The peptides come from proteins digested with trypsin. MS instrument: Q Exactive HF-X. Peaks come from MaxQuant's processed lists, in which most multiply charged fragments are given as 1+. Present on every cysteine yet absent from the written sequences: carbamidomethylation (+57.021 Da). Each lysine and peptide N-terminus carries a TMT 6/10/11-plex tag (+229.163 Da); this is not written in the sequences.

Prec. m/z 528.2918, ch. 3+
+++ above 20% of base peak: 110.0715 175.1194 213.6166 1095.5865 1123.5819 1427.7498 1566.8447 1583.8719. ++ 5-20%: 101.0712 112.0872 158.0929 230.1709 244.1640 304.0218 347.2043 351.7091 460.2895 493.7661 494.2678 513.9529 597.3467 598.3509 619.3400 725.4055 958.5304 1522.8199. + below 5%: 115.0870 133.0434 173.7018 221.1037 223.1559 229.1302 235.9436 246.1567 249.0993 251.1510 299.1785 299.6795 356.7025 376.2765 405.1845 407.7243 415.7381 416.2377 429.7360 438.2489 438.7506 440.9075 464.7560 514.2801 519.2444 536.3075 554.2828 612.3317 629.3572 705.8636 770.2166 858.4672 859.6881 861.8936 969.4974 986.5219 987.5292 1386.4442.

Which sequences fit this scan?
1) RENTQQHITAR (0.99)

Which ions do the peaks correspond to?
{"y1+": 175.1194, "y2+": 246.1567, "y3+": 347.2043, "y4+": 460.2895, "y5+": 597.3467, "y5++": 299.1785, "y6+": 725.4055, "b3+": 629.3572, "b5+": 858.4672, "b5++": 429.7360, "b6+": 986.5219, "b6++": 493.7661, "b7+": 1123.5819, "y1-NH3+": 158.0929, "y2-NH3+": 229.1302, "b3-NH3+": 612.3317, "b4-H2O++": 356.7025, "b6-NH3+": 969.4974, "a6+": 958.5304, "a7+": 1095.5865, "Q immonium": 101.0712, "H immonium": 110.0715, "R-NH3 immonium": 112.0872, "tag ion": 230.1709, "b6++ isotope": 494.2678, "b6+ isotope": 987.5292}

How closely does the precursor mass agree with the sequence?
Compared with the calculated m/z (528.2919), the error amounts to -0.2 ppm.

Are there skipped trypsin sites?
The count is 1, after R1.

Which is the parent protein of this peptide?
Cathepsin G (CTSG, P08311), residues 82 to 92.